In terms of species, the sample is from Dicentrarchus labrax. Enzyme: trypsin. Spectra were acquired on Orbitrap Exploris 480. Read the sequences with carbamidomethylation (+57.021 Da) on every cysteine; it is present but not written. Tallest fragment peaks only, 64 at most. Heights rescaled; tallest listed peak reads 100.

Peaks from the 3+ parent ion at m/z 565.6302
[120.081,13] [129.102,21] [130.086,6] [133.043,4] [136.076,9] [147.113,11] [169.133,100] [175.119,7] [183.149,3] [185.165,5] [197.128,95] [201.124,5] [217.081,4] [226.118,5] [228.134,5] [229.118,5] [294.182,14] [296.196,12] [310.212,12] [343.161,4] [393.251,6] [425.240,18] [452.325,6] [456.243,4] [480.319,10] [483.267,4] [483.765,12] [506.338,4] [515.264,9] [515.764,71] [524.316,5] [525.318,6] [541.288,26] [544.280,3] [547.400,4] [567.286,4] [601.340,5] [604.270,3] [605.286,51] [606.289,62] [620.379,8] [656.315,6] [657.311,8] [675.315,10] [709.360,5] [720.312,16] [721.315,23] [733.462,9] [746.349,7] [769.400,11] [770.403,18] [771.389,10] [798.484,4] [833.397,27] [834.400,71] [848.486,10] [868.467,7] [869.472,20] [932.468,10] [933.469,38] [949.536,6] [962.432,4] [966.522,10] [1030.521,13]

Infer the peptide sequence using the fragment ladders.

A precursor at m/z 565.6302 with charge 3+ means a neutral mass of 1693.869 Da.

y series, reading in from the C-terminus, initial value water plus a proton (19.018):
y1 147.113: +128.095 = K
y2 294.182: +147.069 = F
y3 393.251: +99.069 = V
y4 506.338: +113.087 = L/I
y5 620.379: +114.041 = N
y6 733.462: +113.083 = L/I
y7 848.486: +115.024 = D
y8 949.536: +101.050 = T
Intact peptide (MH+) less the final y ion: 745.34 = an unresolved gap

b ions: N-terminus first, starting mass one proton (1.007):
b? 604.270: +603.263 = an unresolved gap
b? 675.315: +71.045 = A
b? 746.349: +71.034 = A
b? 962.432: +216.083 = a mass that would fit D + T, or E + S

Result: [603.263]AATDLNLVFK, incomplete where a mass is shown. I and L are not distinguished.

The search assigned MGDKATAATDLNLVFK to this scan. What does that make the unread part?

MGDKAT weighs 603.269, for the gap of 603.263.
Calculated mass 1693.871 Da; observed 1693.869 Da.

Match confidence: high, 99%
What each peak is:
147.113  y1
294.182  y2
393.251  y3
197.128  y3 2+
506.338  y4
620.379  y5
733.462  y6
848.486  y7
949.536  y8
604.270  b6
675.315  b7
746.349  b8
962.432  b10
129.102  y1-H2O
130.086  y1-NH3
657.311  b7-H2O
343.161  int(DLN)
456.243  int(DLNL)
120.081  immonium F
Probable co-eluting peptide: VPVLDPM[Oxidation]WR/2 at m/z 564.80, with y1 175.119, b3 296.196, y4 605.286, y5 720.312, y6 833.397, y7 932.468